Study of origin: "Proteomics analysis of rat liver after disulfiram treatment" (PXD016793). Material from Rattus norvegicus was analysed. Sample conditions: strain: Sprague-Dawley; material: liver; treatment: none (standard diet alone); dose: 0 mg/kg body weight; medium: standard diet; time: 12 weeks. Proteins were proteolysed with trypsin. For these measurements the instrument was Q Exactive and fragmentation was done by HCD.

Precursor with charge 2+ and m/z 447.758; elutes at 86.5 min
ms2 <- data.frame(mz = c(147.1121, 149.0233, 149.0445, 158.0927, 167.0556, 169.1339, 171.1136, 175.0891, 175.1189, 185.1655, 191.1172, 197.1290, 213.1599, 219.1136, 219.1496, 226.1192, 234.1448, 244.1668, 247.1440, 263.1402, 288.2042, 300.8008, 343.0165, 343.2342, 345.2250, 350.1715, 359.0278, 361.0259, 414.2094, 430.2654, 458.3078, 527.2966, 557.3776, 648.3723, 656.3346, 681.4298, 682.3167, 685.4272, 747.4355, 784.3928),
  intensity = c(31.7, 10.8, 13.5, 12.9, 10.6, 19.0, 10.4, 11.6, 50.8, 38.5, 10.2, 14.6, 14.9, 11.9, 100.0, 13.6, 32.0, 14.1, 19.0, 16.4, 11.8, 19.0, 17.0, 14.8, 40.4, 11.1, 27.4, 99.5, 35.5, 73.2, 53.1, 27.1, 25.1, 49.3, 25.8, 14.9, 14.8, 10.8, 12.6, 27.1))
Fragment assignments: y1 +K (147.11); y2 +S (234.14); y4 +PV (430.27); y6 +AF (648.37); y7 +V (747.44); b2 +FV (247.14); a2 (219.15)
Sequence: FVAFPVSK [98%]
Chemical formula: C45H67N9O10 | Calculated monoisotopic mass: 893.5011 Da | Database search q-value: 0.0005